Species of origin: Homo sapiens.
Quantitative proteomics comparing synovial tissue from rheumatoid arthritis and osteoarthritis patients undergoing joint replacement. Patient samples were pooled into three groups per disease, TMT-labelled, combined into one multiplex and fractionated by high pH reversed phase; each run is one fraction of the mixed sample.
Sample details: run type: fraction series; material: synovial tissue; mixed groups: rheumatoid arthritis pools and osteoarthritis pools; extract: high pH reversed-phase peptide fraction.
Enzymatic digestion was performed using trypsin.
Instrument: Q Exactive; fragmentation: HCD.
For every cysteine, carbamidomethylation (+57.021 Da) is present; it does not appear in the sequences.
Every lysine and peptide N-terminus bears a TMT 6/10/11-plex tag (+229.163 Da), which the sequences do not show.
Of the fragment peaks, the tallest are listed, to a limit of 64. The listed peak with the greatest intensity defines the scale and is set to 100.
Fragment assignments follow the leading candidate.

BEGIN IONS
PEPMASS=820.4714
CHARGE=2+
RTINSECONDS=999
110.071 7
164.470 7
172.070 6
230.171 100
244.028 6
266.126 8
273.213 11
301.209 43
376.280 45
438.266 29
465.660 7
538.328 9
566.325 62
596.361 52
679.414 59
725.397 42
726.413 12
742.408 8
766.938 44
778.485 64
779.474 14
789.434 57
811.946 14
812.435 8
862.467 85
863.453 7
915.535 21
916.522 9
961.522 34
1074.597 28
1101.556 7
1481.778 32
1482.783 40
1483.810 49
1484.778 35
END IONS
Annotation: immonium H = 110.071 | whole tag = 230.171 | internal-HQ = 266.126 | a1 = 273.213 | b1 = 301.209 | y1 = 376.280 | b2 = 438.266 | a3 = 538.328 | b3 = 566.325 | y3 = 596.361 | b4 = 679.414 | y4 = 725.397 | b5 = 778.485 | prec-NH3++ = 811.946 | y5 = 862.467 | b6 = 915.535 | y6 = 961.522 | y7 = 1074.597
Best match: AHQLVHEGYK (near certain, 99%)
Modified residues: only the fixed ones; Formula: C69[13C]8H120N18[15N]2O19; Calculated mass: 1638.9248 Da; Mass error: +2.1 ppm; Intensity explained: 67%; Protein match: Serine/threonine-protein phosphatase 6 catalytic subunit (PPP6C, O00743); Position in protein: 236-245; Taxon: Homo sapiens; Order not fixed by the main ion series: G8-Y9